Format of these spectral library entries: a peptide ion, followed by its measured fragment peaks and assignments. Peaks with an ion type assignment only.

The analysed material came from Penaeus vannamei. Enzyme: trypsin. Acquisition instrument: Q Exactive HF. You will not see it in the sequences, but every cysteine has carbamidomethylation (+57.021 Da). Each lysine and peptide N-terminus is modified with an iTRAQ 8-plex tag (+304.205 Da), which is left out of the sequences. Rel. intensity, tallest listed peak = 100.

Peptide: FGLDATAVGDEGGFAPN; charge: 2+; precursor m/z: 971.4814
1712.853  2% [b15]
1641.810  3% [b14]
1613.815  2% [a14]
1494.739  4% [b13]
1380.692  2% [b11]
1251.654  5% [b10]
1136.633  3% [b9]
1079.604  13% [b8]
980.535  15% [b7]
962.527  5% [b7-H2O]
909.499  7% [b6]
891.486  4% [b6-H2O]
808.451  7% [b5]
737.412  13% [b4]
622.386  5% [b3]
594.392  2% [a3]
509.302  3% [b2]
452.278  9% [b1]
424.286  2% [a1]
359.117  1% [GDEG internal]
302.099  2% [GDE internal]
301.151  13% [y3]
272.124  1% [VGD internal]
262.120  2% [GGF internal]
245.075  2% [DE internal]
244.094  2% [EGG internal]
230.114  100% [y2]
213.087  13% [y2-NH3]
187.072  2% [DA internal]
173.056  2% [GD internal]
169.097  5% [AP internal]
157.097  1% [VG internal]
141.104  2% [AP-CO internal]
133.061  8% [y1]
Assignment confidence: 99%